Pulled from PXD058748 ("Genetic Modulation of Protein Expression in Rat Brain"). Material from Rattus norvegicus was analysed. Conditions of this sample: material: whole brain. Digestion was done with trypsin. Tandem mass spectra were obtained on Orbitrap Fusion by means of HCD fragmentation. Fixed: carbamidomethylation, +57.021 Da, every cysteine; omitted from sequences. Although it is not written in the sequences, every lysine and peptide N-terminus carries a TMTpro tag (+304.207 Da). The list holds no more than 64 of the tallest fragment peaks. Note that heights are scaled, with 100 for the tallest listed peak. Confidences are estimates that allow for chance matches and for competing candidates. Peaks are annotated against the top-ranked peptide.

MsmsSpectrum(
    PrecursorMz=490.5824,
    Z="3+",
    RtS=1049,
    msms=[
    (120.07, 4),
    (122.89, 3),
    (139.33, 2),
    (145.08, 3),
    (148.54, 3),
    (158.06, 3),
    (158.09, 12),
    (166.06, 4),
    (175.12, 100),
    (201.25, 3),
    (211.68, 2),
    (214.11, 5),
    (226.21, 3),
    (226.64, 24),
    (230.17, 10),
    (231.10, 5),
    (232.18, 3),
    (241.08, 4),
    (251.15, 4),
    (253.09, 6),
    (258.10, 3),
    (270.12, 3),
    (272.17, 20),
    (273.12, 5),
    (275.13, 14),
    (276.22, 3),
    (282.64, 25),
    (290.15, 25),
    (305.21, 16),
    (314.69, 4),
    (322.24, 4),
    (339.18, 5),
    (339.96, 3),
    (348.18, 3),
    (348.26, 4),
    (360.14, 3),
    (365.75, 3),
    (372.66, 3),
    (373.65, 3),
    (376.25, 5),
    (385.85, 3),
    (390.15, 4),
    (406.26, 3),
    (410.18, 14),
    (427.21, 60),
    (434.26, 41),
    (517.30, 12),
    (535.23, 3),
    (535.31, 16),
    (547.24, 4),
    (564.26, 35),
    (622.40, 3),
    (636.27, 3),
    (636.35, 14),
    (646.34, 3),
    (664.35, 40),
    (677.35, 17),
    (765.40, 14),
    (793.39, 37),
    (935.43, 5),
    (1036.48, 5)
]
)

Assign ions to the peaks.
* 175.12 = y1 +R
* 290.15 = y2 +D
* 427.21 = y3 +H
* 214.11 = y3++
* 564.26 = y4 +H
* 282.64 = y4++
* 677.35 = y5 +L
* 339.18 = y5++
* 935.43 = y7 +EE
* 1036.48 = y8 +T
* 434.26 = b1 +E
* 535.31 = b2 +T
* 664.35 = b3 +E
* 793.39 = b4 +E
* 158.09 = y1-NH3
* 273.12 = y2-NH3
* 410.18 = y3-NH3
* 547.24 = y4-NH3
* 517.30 = b2-H2O
* 646.34 = b3-H2O
* 406.26 = a1
* 636.35 = a3
* 765.40 = a4
* 231.10 = TE internal
* 251.15 = LH internal
* 253.09 = HD internal
* 275.13 = HH internal
* 360.14 = TEE internal
* 390.15 = HHD internal
* 305.21 = cleaved tag

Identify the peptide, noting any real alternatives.
ETEELHHDR [firm, 99%]

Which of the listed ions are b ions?
b1, b2, b3 and b4.

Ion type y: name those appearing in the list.
y1, y2, y3, y4, y5, y7 and y8.